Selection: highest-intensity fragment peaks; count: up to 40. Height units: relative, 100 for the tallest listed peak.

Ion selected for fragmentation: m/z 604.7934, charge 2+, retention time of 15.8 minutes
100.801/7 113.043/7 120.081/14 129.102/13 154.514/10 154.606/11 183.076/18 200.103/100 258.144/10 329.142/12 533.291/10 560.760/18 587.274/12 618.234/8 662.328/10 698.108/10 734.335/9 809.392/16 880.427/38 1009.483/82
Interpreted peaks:
  200.103 b2
  1009.483 y8
  880.427 y7
  183.076 b2-17
  560.760 y9-17^2
  809.392 y6
  120.081 imm F
  129.102 y1-18
  329.142 b3
  258.144 y2-18
  662.328 y5
  533.291 y4
ID: AQEAFEKEEK (firm, 99%)
PTMs: none | Precursor mass error: +0.1 ppm | Share of listed intensity explained: 82% | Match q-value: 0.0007 | Protein: Myosin heavy chain, muscle (ANN_16030, A0ABQ8SHU0) | Location: 1432-1441 | Neutral mass: 1207.572 Da

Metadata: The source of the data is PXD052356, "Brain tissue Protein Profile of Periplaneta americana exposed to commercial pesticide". The biological material was derived from Periplaneta americana. Recorded for this sample: material: brain tissue; treatment: commercial pesticide (Laxman Rekha). Digestion: trypsin. Peptides were fragmented with HCD and the spectra were recorded on Q Exactive.